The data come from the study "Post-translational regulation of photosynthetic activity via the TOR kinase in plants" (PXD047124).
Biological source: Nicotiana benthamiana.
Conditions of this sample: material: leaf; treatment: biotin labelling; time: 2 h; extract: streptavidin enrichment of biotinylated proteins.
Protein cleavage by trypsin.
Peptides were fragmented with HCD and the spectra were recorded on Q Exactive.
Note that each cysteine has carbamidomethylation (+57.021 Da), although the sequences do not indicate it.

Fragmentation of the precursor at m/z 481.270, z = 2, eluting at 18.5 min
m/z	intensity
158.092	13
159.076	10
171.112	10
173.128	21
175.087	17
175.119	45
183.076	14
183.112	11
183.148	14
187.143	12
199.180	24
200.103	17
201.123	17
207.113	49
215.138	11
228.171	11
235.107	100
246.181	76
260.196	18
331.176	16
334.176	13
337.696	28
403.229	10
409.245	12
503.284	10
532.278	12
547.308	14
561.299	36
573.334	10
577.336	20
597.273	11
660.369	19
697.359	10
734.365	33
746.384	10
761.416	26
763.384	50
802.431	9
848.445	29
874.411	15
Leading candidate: ISTVSGELR [99%]
Calculated mass: 960.5240 Da
Explained intensity: 25%
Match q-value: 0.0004
Annotated peaks:
158.092	13	y(1)-NH3
159.076	10	n/a
171.112	10	n/a
173.128	21	a(2)
175.087	17	n/a
175.119	45	y(1)
183.076	14	n/a
183.112	11	b(2)-H2O
183.148	14	n/a
187.143	12	n/a
199.180	24	n/a
200.103	17	n/a
201.123	17	b(2)
207.113	49	n/a
215.138	11	n/a
228.171	11	n/a
235.107	100	n/a
246.181	76	n/a
260.196	18	n/a
331.176	16	n/a
334.176	13	n/a
337.696	28	n/a
403.229	10	n/a
409.245	12	n/a
503.284	10	n/a
532.278	12	n/a
547.308	14	n/a
561.299	36	y(5)
573.334	10	n/a
577.336	20	n/a
597.273	11	n/a
660.369	19	y(6)
697.359	10	n/a
734.365	33	n/a
746.384	10	n/a
761.416	26	y(7)
763.384	50	n/a
802.431	9	n/a
848.445	29	y(8)
874.411	15	n/a